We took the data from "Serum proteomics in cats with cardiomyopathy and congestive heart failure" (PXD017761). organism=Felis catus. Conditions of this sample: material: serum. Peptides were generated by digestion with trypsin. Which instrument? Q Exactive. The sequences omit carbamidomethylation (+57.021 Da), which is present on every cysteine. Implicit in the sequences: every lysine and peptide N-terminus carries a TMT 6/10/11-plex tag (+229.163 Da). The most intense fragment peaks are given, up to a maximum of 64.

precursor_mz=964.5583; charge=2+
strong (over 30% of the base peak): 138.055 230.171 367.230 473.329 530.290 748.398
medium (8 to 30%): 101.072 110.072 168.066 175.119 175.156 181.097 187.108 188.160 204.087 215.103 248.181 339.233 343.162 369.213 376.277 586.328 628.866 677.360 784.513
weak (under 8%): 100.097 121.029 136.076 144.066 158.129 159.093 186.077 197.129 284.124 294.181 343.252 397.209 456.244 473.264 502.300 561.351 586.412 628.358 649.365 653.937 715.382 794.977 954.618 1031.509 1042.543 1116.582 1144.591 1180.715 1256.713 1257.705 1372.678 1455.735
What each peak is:
imm. H 110.072
imm. Y 136.076
tag ion 230.171
internal PEG 284.124
a1+ 339.233
b1+ 367.230
internal GLPT 369.213
y1+ 376.277
internal PEGL 397.209
y2+ 473.329
a2+ 502.300
b2+ 530.290
y3+ 586.412
a3+ 649.365
b3+ 677.360
b4+ 748.398
y5+ 784.513
y7+ 954.618
b7+ 1031.509
b8+ 1144.591
y9+ 1180.715
First choice: HYFAPEGLPTIPK
Certainty: 99%
PTMs: only the fixed ones | Elemental formula: C87[13C]8H144N18[15N]2O22 | Intensity explained: 60% | Cleavages seen: 10 of 12 | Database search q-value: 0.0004 | From protein: Inter-alpha-trypsin inhibitor heavy chain 4 (ITIH4, A0ABI7XZM6) | Location: 315-327 | Organism: Felis catus | Measured neutral mass: 1927.102 Da